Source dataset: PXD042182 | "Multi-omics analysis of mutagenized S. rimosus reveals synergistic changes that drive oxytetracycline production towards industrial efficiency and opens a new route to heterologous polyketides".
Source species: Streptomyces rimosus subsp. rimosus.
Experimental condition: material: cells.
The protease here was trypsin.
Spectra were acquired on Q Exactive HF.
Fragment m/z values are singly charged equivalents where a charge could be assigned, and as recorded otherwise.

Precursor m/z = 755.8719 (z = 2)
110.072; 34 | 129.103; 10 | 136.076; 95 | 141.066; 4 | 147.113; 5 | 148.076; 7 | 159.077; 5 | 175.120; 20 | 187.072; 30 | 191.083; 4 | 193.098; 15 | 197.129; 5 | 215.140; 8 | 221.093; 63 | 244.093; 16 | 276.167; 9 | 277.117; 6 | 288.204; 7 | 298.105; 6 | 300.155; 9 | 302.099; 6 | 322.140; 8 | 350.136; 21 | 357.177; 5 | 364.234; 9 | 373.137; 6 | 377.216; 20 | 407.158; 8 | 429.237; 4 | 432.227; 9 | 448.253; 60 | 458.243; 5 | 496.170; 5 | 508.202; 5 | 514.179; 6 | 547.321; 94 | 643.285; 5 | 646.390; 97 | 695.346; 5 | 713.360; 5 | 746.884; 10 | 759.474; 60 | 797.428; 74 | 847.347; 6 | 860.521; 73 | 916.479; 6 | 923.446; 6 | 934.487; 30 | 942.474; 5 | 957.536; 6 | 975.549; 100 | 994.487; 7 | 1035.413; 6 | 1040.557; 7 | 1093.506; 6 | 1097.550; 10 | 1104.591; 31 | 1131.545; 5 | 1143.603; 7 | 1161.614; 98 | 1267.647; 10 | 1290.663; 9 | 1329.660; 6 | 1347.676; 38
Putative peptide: YGEGEDTLVVATTR
Probability correct: 0.99
Elemental formula: C64H103N17O25
Theoretical neutral mass: 1509.7311 Da
Backbone bonds with an ion: 13 of 13
Interpreted peaks:
175.120 → y1
276.167 → y2
377.216 → y3
448.253 → y4
547.321 → y5
646.390 → y6
759.474 → y7
860.521 → y8
975.549 → y9
1104.591 → y10
1161.614 → y11
1290.663 → y12
1347.676 → y13
221.093 → b2
350.136 → b3
407.158 → b4
957.536 → y9-H2O
1143.603 → y11-H2O
1329.660 → y13-H2O
847.347 → b8-H2O
193.098 → a2
322.140 → a3
159.077 → internal GE-CO
187.072 → internal GE
197.129 → internal TL-H2O
215.140 → internal TL
244.093 → internal GEG
302.099 → internal GED
373.137 → internal GEGE
429.237 → internal DTLV
136.076 → immonium Y